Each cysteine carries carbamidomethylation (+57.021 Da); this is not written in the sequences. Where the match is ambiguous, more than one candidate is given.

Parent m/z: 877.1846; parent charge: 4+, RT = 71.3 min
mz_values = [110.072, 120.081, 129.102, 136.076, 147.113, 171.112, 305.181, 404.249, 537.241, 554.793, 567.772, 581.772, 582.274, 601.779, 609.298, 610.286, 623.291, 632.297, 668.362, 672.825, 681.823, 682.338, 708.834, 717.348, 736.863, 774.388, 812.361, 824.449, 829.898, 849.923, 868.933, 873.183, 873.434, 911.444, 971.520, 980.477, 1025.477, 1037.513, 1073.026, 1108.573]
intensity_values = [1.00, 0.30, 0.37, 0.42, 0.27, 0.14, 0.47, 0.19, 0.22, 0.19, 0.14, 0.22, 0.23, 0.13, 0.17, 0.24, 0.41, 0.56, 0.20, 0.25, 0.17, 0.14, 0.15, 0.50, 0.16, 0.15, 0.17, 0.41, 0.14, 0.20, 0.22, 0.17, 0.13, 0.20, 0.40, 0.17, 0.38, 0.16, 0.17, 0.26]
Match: (fo)-GLSNHFQVNHTVALSTIGESNYHFGVTYVGTK, long shot / GLS(fo)NHFQVNHTVALSTIGESNYHFGVTYVGTK, long shot
Fragment assignments, taking the likeliest candidate: y1 147.113, y3 305.181, y4 404.249, y6 668.362, y8 824.449, y9 971.520, y10 1108.573, y10++ 554.793, y13++ 736.863, y15++ 829.898, y18++ 980.477, b5 537.241, b7 812.361, b8 911.444, b9 1025.477, b10++ 581.772, b11++ 632.297, b12++ 681.823, b13++ 717.348, y1-H2O 129.102, b11-H2O++ 623.291, b12-H2O++ 672.825, b13-NH3++ 708.834, a2 171.112, immonium H 110.072, immonium F 120.081, immonium Y 136.076, b10++ iso1 582.274

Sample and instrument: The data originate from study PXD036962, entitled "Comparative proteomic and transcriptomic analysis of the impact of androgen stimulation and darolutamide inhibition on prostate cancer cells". The sample is from Homo sapiens. Sample details: strain: VCaP; material: prostate cancer cell line. Digestion of the proteins employed trypsin. Note that the data were acquired on Q Exactive Plus with HCD fragmentation.